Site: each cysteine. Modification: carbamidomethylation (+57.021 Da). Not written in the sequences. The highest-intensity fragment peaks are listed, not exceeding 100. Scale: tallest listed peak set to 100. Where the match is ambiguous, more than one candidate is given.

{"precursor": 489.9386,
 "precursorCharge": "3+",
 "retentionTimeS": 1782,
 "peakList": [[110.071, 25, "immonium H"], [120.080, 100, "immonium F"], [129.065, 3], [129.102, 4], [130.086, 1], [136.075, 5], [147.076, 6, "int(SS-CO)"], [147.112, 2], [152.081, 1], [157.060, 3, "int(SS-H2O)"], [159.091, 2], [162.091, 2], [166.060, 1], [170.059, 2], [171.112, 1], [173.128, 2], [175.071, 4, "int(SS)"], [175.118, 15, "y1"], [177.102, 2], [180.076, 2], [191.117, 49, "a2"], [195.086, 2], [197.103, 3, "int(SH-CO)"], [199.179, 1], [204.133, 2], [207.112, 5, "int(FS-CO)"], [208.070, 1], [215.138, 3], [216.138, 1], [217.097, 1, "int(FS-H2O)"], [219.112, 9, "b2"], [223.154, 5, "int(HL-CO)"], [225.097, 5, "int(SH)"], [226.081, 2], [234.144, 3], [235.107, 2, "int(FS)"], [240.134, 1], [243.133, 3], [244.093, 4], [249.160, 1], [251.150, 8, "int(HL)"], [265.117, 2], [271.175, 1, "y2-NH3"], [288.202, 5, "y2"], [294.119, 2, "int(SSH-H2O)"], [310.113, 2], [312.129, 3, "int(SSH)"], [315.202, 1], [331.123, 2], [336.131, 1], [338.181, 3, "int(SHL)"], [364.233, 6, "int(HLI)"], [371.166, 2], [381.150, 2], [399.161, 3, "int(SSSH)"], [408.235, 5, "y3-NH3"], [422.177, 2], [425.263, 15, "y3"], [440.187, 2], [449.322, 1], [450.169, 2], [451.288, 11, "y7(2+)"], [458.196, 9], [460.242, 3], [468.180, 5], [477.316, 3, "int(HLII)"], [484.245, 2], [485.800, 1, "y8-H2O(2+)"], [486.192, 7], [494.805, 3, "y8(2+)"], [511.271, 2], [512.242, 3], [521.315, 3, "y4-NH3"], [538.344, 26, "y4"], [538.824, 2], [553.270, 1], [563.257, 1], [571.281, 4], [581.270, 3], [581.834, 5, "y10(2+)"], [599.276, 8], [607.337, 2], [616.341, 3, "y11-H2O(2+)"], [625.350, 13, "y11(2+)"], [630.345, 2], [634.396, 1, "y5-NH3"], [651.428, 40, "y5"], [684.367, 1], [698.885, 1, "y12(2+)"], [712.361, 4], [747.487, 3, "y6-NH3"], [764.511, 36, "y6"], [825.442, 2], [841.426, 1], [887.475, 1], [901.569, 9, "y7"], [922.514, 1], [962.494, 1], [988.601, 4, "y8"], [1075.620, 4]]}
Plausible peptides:
1) AFSSSSHLIIHIR, 99%
Molecular formula: C66H106N20O18
Precursor mass error: -3.7 ppm
Cleavages seen: 11 of 12
Neutral mass: 1466.794 Da
Stretches of unproven order: none

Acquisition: Sample details: run type: standard. The technique used to fragment the peptides was HCD. These are synthetic peptides, not a digest.